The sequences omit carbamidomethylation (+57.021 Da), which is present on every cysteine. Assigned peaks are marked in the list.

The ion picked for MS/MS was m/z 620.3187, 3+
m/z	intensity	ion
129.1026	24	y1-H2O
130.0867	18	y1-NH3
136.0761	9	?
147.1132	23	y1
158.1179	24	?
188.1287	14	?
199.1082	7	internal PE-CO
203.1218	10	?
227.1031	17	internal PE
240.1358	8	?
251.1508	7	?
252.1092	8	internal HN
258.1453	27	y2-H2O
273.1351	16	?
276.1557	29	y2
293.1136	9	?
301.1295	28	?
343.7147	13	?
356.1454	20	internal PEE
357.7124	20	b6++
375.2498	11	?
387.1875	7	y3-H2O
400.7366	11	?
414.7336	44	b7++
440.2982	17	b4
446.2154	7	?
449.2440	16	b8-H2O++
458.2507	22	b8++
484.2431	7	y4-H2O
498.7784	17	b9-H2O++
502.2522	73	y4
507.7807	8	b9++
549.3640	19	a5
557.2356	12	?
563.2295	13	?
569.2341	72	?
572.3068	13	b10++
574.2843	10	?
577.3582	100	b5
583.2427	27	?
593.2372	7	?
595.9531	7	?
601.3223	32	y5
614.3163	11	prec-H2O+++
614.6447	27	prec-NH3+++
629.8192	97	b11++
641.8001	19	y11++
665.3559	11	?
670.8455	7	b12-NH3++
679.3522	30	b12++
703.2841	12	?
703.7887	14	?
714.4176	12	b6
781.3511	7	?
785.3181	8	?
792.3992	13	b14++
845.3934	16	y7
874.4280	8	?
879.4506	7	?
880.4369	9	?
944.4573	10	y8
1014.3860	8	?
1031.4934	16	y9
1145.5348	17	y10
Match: RIAVHHNSVEDVPEEK
Conf.: 99%
Modifications: none | Chemical formula: C79H127N25O27 | Calculated monoisotopic mass: 1857.9333 Da | Precursor mass error: +0.5 ppm | Matched intensity: 68% | Measured neutral mass: 1857.934 Da

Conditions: Source species: Homo sapiens. Sample conditions: run type: fraction series; strain: HEK293; material: cells; dose: 250 µg peptide; fraction: 04. Peptides were generated by digestion with trypsin. Fragmentation method: HCD.